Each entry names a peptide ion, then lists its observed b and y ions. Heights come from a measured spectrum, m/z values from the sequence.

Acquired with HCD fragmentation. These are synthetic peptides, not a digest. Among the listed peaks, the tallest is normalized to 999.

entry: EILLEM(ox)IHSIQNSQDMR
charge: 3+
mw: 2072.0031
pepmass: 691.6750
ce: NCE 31
ions:
  175.119: 556  # y1
  243.134: 999  # b2
  275.126: 67  # y4^2
  306.159: 815  # y2
  356.218: 117  # b3
  421.186: 85  # y3
  469.302: 14  # b4
  541.781: 28  # b9^2
  549.245: 148  # y4
  598.345: 74  # b5
  608.280: 280  # y10^2
  636.277: 179  # y5
  664.822: 69  # y11^2
  738.340: 195  # y12^2
  745.380: 17  # b6
  750.320: 231  # y6
  802.861: 474  # y13^2
  826.919: 37  # b14^2
  859.403: 480  # y14^2
  878.378: 356  # y7
  884.433: 334  # b15^2
  915.945: 234  # y15^2
  991.463: 215  # y8
  1078.495: 399  # y9
  1215.553: 233  # y10
  1328.638: 23  # y11

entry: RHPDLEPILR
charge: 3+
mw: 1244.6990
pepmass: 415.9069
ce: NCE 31
ions:
  147.587: 31  # b2^2
  175.119: 488  # y1
  249.674: 383  # y4^2
  253.627: 631  # b4^2
  288.203: 291  # y2
  294.167: 451  # b2
  310.169: 321  # b5^2
  374.690: 70  # b6^2
  401.287: 152  # y3
  423.217: 79  # b7^2
  476.777: 71  # y8^2
  498.340: 999  # y4
  506.247: 514  # b4
  619.331: 205  # b5
  627.382: 83  # y5
  740.466: 176  # y6
  748.374: 152  # b6
  855.493: 94  # y7

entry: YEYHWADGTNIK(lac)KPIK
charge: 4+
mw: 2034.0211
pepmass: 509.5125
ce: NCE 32
ions:
  147.113: 999  # y1
  229.158: 24  # y5^3
  243.176: 28  # y4^2
  260.197: 236  # y2
  293.113: 458  # b2
  297.121: 31  # b4^2
  343.234: 157  # y5^2
  357.250: 919  # y3
  390.161: 51  # b5^2
  399.776: 145  # y6^2
  456.797: 200  # y7^2
  483.193: 29  # b7^2
  485.345: 390  # y4
  507.321: 98  # y8^2
  511.704: 14  # b8^2
  527.291: 466  # y13^3
  535.832: 310  # y9^2
  560.267: 19  # b13^3
  562.228: 65  # b9^2
  581.646: 212  # y14^3
  593.235: 116  # b4
  593.346: 218  # y10^2
  619.249: 21  # b10^2
  624.660: 181  # y15^3
  628.864: 462  # y11^2
  685.461: 728  # y5
  721.904: 503  # y12^2
  779.315: 48  # b5
  790.433: 81  # y13^2
  798.545: 244  # y6
  850.352: 39  # b6
  871.965: 23  # y14^2
  888.423: 24  # b14^2
  912.588: 160  # y7
  965.379: 59  # b7
  1013.635: 32  # y8
  1022.400: 28  # b8
  1070.657: 17  # y9
  1123.448: 54  # b9
  1185.684: 25  # y10
  1237.491: 48  # b10
  1256.721: 20  # y11
  1350.575: 18  # b11

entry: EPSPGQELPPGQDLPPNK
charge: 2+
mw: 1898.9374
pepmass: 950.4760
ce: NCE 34
ions:
  147.113: 68  # y1
  358.208: 91  # y3
  455.261: 708  # y4
  568.345: 125  # y5
  838.394: 71  # b8
  868.452: 115  # y8
  965.505: 87  # y9
  1062.558: 999  # y10
  1175.642: 72  # y11

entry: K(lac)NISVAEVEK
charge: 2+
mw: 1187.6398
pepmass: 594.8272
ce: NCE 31
ions:
  147.113: 676  # y1
  276.155: 209  # y2
  288.155: 30  # y5^2
  315.166: 999  # b2
  337.690: 19  # y6^2
  343.198: 56  # b6^2
  375.224: 242  # y3
  428.250: 301  # b3
  494.769: 10  # y9^2
  515.282: 49  # b4
  575.304: 358  # y5
  614.351: 27  # b5
  674.372: 301  # y6
  761.404: 728  # y7
  814.430: 71  # b7
  874.488: 460  # y8
  988.531: 301  # y9
  1042.542: 44  # b9

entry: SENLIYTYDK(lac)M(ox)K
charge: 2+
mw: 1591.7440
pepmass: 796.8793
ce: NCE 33
ions:
  147.113: 226  # y1
  217.082: 462  # b2
  294.148: 97  # y2
  331.125: 999  # b3
  444.209: 503  # b4
  494.264: 156  # y3
  557.293: 49  # b5
  609.291: 131  # y4
  772.355: 154  # y5
  873.402: 244  # y6
  1036.466: 630  # y7
  1149.550: 205  # y8

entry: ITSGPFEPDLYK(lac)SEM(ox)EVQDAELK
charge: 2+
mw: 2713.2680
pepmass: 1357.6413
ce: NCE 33
ions:
  147.113: 383  # y1
  215.139: 177  # b2
  260.197: 999  # y2
  460.277: 979  # y4
  575.304: 703  # y5
  703.362: 929  # y6
  732.356: 369  # b7
  802.430: 839  # y7
  931.473: 445  # y8
  1078.509: 297  # y9
  1207.551: 251  # y10
  1294.583: 858  # y11
  1494.699: 256  # y12
  1507.731: 165  # b13
  1982.926: 425  # y16

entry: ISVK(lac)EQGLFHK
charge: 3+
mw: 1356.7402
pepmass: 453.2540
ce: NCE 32
ions:
  147.113: 999  # y1
  201.123: 398  # b2
  250.658: 5  # b4^2
  272.666: 13  # y4^2
  284.172: 289  # y2
  300.192: 122  # b3
  301.176: 131  # y5^2
  315.179: 4  # b5^2
  365.206: 33  # y6^2
  379.208: 9  # b6^2
  431.240: 159  # y3
  464.261: 11  # b8^2
  500.308: 20  # b4
  529.785: 408  # y8^2
  544.324: 97  # y4
  579.319: 112  # y9^2
  601.346: 350  # y5
  606.325: 4  # b10^2
  622.835: 264  # y10^2
  629.350: 43  # b5
  729.404: 155  # y6
  757.409: 6  # b6
  858.447: 430  # y7
  1058.563: 201  # y8

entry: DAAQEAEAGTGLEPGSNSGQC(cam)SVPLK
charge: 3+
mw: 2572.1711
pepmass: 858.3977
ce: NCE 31
ions:
  147.113: 202  # y1
  187.071: 186  # b2
  258.108: 172  # b3
  260.197: 70  # y2
  352.194: 5  # y6^2
  357.250: 999  # y3
  386.167: 59  # b4
  456.318: 40  # y4
  515.210: 119  # b5
  543.350: 64  # y5
  545.271: 8  # y10^2
  586.247: 118  # b6
  588.788: 8  # y11^2
  665.825: 686  # y13^2
  703.381: 87  # y6
  715.289: 95  # b7
  730.346: 28  # y14^2
  786.326: 126  # b8
  831.439: 30  # y7
  843.348: 65  # b9
  888.461: 81  # y8
  944.396: 25  # b10
  975.493: 76  # y9
  994.473: 2  # y20^2
  1001.417: 49  # b11
  1089.536: 83  # y10
  1114.501: 12  # b12
  1158.542: 4  # y23^2
  1176.568: 41  # y11
  1233.589: 49  # y12
  1243.544: 26  # b13
  1330.642: 343  # y13
  1459.685: 13  # y14
  1484.650: 2  # b16
  1572.769: 5  # y15
  1629.790: 3  # y16
  1787.859: 3  # y18